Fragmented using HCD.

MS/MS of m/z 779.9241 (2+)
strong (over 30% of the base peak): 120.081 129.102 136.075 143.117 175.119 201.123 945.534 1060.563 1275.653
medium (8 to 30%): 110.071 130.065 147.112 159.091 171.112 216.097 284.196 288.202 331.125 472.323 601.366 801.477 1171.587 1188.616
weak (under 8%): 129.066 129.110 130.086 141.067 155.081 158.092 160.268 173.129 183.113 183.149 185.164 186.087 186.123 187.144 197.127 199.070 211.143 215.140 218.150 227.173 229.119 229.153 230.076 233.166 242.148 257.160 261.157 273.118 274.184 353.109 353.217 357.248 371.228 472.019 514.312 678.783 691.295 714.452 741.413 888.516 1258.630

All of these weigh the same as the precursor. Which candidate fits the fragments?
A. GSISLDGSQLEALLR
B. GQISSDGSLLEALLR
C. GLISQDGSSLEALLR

GLISQDGSSLEALLR, listed as C. Matched b and y ions: 5 for A, 6 for B and 14 for C.

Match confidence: 99%
Assigned peaks:
* 143.117 = a2
* 158.092 = y1-NH3
* 171.112 = b2
* 173.129 = int. IS-CO
* 175.119 = y1
* 183.113 = int. IS-H2O
* 201.123 = int. IS
* 216.097 = int. SQ
* 227.173 = int. LI
* 284.196 = b3
* 288.202 = y2
* 331.125 = int. SQD
* 353.217 = b4-H2O
* 371.228 = b4
* 472.323 = y4
* 601.366 = y5
* 714.452 = y6
* 801.477 = y7
* 888.516 = y8
* 945.534 = y9
* 1060.563 = y10
* 1171.587 = y11-NH3
* 1188.616 = y11
* 1258.630 = y12-NH3
* 1275.653 = y12